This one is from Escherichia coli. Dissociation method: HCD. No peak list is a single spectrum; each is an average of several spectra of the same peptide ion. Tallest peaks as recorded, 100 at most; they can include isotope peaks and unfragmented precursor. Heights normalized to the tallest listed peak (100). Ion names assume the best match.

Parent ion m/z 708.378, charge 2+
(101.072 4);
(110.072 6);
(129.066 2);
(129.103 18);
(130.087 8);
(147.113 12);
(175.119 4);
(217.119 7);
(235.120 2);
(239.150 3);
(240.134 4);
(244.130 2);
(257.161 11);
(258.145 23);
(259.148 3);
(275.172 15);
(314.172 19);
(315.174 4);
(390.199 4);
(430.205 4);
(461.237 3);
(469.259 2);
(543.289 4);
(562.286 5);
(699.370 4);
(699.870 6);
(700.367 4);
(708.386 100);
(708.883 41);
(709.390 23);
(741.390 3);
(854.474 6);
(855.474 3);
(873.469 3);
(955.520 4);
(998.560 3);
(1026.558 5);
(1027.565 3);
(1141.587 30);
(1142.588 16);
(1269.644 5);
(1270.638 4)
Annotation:
y1 +K	147.11
y2 +Q	275.17
y3 +D	390.20
y4 +A	461.24
y5 +T	562.29
y8 +PTL	873.47
b4	430.21
b5 +L	543.29
b7 +PT	741.39
b8 +L	854.47
b9 +T	955.52
b10 +A	1026.56
b11 +D	1141.59
b12 +Q	1269.64
y1-H2O	129.10
y1-NH3	130.09
y2-H2O	257.16
y2-NH3	258.15
b9-H2O(2+)	469.26
a10	998.56
p-H2O(2+)	699.37
p-NH3(2+)	699.87
p(2+)	708.39
Q immonium	101.07
y2-NH3+i	259.15
p-NH3(2+)+i	700.37
p(2+)+i	708.88
p(2+)+2i	709.39
b8+i	855.47
b10+i	1027.57
b11+i	1142.59
b12+i	1270.64
Sequences that fit:
- SGERLPTLTADQK, 0.99
Protein match: Uncharacterized protein YiaF (yiaF, P0ADK0)
Taxon: Escherichia coli
Residues the ladder does not order: S1-R4, P6-T7